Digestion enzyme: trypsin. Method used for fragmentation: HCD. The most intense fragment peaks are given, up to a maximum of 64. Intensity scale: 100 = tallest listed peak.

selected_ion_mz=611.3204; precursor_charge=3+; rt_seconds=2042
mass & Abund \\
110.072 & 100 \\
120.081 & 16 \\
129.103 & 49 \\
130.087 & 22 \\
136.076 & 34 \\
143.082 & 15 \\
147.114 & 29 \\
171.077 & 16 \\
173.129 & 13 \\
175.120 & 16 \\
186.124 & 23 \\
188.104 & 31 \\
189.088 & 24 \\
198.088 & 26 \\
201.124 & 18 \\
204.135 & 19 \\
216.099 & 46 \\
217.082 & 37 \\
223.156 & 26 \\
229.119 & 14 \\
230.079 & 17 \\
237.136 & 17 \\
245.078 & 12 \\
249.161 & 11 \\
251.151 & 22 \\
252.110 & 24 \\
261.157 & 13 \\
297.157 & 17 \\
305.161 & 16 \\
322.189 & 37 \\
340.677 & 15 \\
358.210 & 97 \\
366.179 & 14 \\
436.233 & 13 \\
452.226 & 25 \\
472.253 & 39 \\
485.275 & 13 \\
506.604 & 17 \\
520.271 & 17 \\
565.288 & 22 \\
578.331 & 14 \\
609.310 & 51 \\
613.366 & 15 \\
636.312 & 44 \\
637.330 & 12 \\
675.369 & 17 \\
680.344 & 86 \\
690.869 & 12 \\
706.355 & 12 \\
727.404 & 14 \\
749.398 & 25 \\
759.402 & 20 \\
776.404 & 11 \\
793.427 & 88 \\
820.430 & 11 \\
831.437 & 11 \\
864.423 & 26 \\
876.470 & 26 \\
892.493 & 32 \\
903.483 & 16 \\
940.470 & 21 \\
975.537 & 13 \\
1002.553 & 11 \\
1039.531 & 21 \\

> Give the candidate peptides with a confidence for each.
{"NTVHIDVIM(ox)LAHNPGGK": 0.99}

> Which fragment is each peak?
110.072 (immonium H), 129.103 (y1-18), 130.087 (y1-17), 147.114 (y1), 173.129 (int(TV-28)), 186.124 (y2-18), 188.104 (a2), 198.088 (b2-18), 201.124 (int(TV)), 204.135 (y2), 216.099 (b2), 223.156 (int(HI-28)), 229.119 (int(ID)), 237.136 (int(VH)), 251.151 (int(HI)), 252.110 (int(HN)), 261.157 (y3), 297.157 (b3-18), 305.161 (y6^2), 322.189 (int(LAH)), 340.677 (b6^2), 358.210 (y4), 366.179 (int(HID)), 436.233 (int(LAHN)), 452.226 (b4), 472.253 (y5), 506.604 (y14^3), 520.271 (b9^2), 609.310 (y6), 680.344 (b6), 690.869 (y13^2), 727.404 (y14-64^2), 759.402 (y14^2), 776.404 (y8-17), 793.427 (y8), 876.470 (y9-64), 892.493 (b8), 940.470 (y9), 1039.531 (b9)